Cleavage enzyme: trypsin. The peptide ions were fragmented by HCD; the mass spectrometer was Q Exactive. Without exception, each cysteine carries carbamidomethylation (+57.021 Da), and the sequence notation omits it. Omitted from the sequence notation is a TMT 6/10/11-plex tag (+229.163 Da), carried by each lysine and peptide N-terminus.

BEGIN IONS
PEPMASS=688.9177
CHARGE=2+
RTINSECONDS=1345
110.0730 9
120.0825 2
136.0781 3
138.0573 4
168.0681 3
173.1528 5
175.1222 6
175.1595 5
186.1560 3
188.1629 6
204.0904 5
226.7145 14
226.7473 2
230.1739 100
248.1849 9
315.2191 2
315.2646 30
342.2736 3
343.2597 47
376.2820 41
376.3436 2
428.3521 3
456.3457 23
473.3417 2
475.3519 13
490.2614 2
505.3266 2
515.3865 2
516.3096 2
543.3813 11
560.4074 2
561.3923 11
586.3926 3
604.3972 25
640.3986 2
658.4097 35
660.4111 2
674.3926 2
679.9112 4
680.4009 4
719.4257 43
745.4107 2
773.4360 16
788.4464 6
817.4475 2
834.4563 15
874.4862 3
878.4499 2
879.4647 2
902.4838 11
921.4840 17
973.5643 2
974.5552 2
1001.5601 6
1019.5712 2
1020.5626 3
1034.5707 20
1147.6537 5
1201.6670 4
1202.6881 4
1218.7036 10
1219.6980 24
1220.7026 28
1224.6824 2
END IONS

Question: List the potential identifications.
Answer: ILSN(deam)DEVK, 0.99

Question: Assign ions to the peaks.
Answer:
- whole tag, 230.1739
- a1, 315.2646
- b1, 343.2597
- y1, 376.2820
- a2, 428.3521
- b2, 456.3457
- y2, 475.3519
- a3, 515.3865
- b3, 543.3813
- y3-H2O, 586.3926
- y3, 604.3972
- b4-H2O, 640.3986
- b4, 658.4097
- prec-H2O^2, 679.9112
- prec-NH3^2, 680.4009
- y4, 719.4257
- b5, 773.4360
- y5, 834.4563
- a6, 874.4862
- b6, 902.4838
- y6, 921.4840
- a7, 973.5643
- a7 13C, 974.5552
- b7, 1001.5601
- y7, 1034.5707